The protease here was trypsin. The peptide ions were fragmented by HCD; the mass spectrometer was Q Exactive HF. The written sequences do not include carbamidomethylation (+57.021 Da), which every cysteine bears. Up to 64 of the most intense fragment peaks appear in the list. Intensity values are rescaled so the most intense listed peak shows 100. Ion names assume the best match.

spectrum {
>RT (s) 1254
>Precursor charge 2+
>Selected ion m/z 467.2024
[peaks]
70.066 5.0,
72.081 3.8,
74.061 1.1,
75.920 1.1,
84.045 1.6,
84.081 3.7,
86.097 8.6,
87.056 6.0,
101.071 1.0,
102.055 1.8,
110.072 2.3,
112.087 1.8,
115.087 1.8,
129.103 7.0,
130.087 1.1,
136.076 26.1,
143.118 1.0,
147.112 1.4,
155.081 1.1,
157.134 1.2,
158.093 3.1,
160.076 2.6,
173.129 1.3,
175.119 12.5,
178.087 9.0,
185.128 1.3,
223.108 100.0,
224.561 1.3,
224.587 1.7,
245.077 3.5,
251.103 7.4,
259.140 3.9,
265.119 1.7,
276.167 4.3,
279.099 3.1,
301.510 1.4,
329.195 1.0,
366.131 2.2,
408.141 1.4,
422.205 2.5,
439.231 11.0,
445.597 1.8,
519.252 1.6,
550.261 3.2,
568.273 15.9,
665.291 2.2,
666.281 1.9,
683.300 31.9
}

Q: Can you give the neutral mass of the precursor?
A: Taking the proton mass 1.00728 off the m/z and then multiplying by 2 gives 932.390 Da.

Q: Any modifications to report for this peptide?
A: Modifications to report: none.

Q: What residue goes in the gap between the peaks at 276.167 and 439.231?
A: With a residue mass of 163.063, tyrosine (Y) matches the gap of 163.064.

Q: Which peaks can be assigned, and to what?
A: 175.12 = y1 | 276.17 = y2 | 439.23 = y3 | 568.27 = y4 | 683.30 = y5 | 251.10 = b2 | 366.13 = b3 | 158.09 = y1-17 | 259.14 = y2-17 | 422.21 = y3-17 | 550.26 = y4-18 | 665.29 = y5-18 | 666.28 = y5-17 | 223.11 = a2 | 245.08 = DE internal | 265.12 = YT internal | 279.10 = YD internal | 408.14 = YDE internal | 74.06 = immonium T | 84.05 = immonium E-18 | 102.06 = immonium E | 112.09 = immonium R-17 | 136.08 = immonium Y

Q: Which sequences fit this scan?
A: {"SYDEYTR": "confident"}

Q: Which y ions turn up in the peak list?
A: y1, y2, y3, y4 and y5.

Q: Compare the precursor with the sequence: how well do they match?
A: Taking 467.2011 as the calculated m/z, the error equals +2.9 ppm.

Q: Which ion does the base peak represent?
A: m/z 223.108 is a2: the first 2 residues (SY), charge 1+, minus CO.

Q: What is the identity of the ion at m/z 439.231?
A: Peak m/z 439.231 -> y3: the last 3 residues (YTR), charge 1+.